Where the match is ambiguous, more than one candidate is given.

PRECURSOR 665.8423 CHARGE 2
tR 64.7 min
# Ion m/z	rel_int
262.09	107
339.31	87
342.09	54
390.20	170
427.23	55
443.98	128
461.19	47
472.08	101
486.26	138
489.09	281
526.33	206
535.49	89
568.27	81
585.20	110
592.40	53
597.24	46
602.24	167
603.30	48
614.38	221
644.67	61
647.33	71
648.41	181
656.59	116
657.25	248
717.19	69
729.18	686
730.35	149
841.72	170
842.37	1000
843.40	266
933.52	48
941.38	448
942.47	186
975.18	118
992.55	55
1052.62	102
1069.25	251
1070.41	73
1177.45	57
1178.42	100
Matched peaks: y7 = 842.37; y6 = 729.18; y8 = 941.38; b4 = 489.09; y7 isotope = 843.40; y9 = 1069.25; y5 = 614.38; y9-H2O^2+ = 526.33; y8 isotope = 942.47; b3 = 390.20; b5 = 602.24; y6 isotope = 730.35; y4 = 486.26; prec-H2O^2+ = 656.59; b5-NH3 = 585.20; b2 = 262.09; b4-NH3 = 472.08; b10 = 1178.42; y9^2+ = 535.49; y3 = 339.31; y9 isotope = 1070.41; b6 = 717.19; b8 = 992.55; y10^2+ = 592.40; b5 isotope = 603.30; a4 = 461.19; y5-NH3 = 597.24
Peptide: FNQVLDQFGEK[Label:13C(6)]
Probability: 99%
PTMs: a heavy SILAC label on K11; Elemental formula: C54[13C]6H89N15O19; Calculated monoisotopic mass: 1329.6660 Da; Precursor error: +3.0 ppm; Explained intensity: 79%; Bond coverage: 9 of 10; Protein match: 26S proteasome non-ATPase regulatory subunit 3 (Psmd3, P14685); Observed mass: 1329.670 Da

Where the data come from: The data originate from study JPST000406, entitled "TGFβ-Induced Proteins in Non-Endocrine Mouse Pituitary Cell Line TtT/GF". The sample was obtained from Mus musculus. Conditions of this sample: strain: TtT/GF; material: cultured cells; silac mix: vehicle (light) and TGFβ (heavy); fraction: fraction 4. The protease used was trypsin. Spectra were acquired on LTQ Orbitrap. Fragments were measured at unit resolution, so match them within 0.5 m/z.